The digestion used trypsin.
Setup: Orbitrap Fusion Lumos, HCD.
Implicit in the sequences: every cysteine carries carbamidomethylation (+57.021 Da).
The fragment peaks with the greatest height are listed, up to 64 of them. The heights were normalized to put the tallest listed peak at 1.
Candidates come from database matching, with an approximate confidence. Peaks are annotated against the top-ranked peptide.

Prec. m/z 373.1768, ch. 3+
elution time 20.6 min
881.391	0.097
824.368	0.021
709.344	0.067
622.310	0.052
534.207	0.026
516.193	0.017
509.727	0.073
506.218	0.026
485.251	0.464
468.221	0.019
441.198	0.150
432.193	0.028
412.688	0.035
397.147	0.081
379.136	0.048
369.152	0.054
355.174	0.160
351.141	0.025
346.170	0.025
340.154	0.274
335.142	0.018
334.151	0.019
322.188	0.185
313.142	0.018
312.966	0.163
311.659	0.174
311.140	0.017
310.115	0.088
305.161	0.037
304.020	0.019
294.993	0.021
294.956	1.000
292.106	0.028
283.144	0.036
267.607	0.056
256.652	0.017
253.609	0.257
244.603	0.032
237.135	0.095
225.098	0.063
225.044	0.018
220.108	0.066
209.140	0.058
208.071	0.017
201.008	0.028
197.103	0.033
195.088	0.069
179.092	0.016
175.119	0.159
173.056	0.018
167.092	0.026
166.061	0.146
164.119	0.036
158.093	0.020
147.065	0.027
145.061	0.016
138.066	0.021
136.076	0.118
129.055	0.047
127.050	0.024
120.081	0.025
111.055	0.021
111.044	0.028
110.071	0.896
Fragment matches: {"175.119": "y1 +R", "322.188": "y2 +F", "485.251": "y3 +Y", "622.310": "y4 +H", "311.659": "y4(2+)", "709.344": "y5 +S", "355.174": "y5(2+)", "824.368": "y6 +D", "412.688": "y6(2+)", "881.391": "y7 +G", "441.198": "y7(2+)", "509.727": "y8(2+) +H", "340.154": "y8(3+)", "237.135": "b2 +VH", "158.093": "y1-NH3", "305.161": "y2-NH3", "468.221": "y3-NH3", "346.170": "y5-H2O(2+)", "432.193": "y7-H2O(2+)", "209.140": "a2", "145.061": "int GD-CO", "167.092": "int HG-CO", "173.056": "int GD", "195.088": "int HG", "197.103": "int SH-CO", "225.098": "int SH", "283.144": "int YF-CO", "310.115": "int HGD", "311.140": "int YF", "397.147": "int HGDS", "110.071": "immonium H", "120.081": "immonium F", "136.076": "immonium Y"}
Peptide: VHGDSHYFR
How sure: 99%
Alternatives: none found
Modified residues: none | Calculated monoisotopic mass: 1116.5101 Da | Error: -1.4 ppm | Matched intensity: 61% | Bonds covered: 8 of 8 | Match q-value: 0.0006 | Observed mass: 1116.509 Da | Residues the ladder does not order: none